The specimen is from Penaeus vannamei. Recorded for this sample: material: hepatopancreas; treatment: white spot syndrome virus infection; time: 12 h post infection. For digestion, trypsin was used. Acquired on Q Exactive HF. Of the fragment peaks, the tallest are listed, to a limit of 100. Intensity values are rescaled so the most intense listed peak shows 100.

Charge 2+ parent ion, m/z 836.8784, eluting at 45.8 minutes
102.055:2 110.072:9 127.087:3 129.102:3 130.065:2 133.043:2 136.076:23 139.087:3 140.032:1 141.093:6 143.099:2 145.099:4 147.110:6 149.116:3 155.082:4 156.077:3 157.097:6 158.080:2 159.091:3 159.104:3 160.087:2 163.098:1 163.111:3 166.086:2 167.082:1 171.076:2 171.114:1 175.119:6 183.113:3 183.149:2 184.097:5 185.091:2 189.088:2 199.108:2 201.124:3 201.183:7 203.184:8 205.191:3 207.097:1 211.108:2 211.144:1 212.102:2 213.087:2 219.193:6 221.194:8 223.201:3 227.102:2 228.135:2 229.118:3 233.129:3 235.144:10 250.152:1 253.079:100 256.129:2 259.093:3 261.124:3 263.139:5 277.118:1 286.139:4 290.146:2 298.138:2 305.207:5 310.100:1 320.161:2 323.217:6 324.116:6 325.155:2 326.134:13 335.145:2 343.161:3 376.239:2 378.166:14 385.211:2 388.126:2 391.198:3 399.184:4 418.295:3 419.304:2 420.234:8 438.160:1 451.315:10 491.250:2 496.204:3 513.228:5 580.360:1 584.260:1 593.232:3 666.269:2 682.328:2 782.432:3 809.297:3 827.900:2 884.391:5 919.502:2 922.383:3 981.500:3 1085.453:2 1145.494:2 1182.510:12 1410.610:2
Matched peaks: {"y1+ +R": 175.119, "y2+ +C[Carbamidomethyl]": 335.145, "y4+ +EE": 593.232, "y6+ +TD": 809.297, "y7+ +L": 922.383, "y8+ +Y": 1085.453, "y9+ +P": 1182.510, "y11+ +DL": 1410.610, "b2+ +YV": 263.139, "b3+ +D": 378.166, "b4+ +L": 491.250, "a2+": 235.144, "imm(E)": 102.055, "imm(C(cam))": 133.043, "imm(Y)": 136.076}
Leading candidate: YVDLPYLTDEEC[Carbamidomethyl]R (0.95)
Mods: carbamidomethylation on C12
Error: -1.7 ppm
Share of listed intensity explained: 19%
Bonds covered: 9 of 12
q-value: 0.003
Observed mass: 1671.742 Da
Order not shown by the fragments: Y1-V2, T8-D9